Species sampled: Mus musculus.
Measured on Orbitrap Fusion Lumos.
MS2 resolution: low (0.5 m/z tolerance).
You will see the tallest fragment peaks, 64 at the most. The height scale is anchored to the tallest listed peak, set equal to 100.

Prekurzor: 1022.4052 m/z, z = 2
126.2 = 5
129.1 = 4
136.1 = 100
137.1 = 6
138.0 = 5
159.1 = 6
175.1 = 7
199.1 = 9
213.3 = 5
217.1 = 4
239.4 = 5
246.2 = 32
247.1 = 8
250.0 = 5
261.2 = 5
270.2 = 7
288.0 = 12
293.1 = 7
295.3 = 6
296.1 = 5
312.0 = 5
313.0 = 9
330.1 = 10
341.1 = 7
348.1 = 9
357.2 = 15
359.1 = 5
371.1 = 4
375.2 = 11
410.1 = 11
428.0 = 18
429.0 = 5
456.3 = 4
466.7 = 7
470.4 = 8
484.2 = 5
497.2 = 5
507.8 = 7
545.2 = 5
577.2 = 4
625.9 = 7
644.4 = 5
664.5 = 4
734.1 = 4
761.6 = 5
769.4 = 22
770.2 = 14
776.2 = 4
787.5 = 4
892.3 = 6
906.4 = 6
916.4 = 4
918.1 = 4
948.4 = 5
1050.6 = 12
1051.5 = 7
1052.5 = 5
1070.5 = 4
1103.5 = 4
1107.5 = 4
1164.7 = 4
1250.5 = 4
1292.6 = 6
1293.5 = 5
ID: CEEM(ox)Y(ph)KNSARECESIR (0.55); or CEEM(ox)YKNS(ph)ARECESIR (0.25); or CEEM(ox)YKNSARECES(ph)IR (0.20)
The fragments leave the site open.
Protein: Nesprin-2 (Syne2, Q6ZWQ0)
Residues: 544-559
Protein's organism: Mus musculus
Observed mass: 2042.796 Da
Fragment matches, taking the likeliest candidate: 175.1 y(1); 270.2 y(2)-H2O; 288.0 y(2); 357.2 y(3)-H2O; 375.2 y(3); 734.1 b(5)-H2O; 892.3 y(7); 906.4 y(14)++; 1050.6 y(9); 1051.5 y(9) 13C; 1164.7 y(10); 1292.6 y(11); 1293.5 y(11) 13C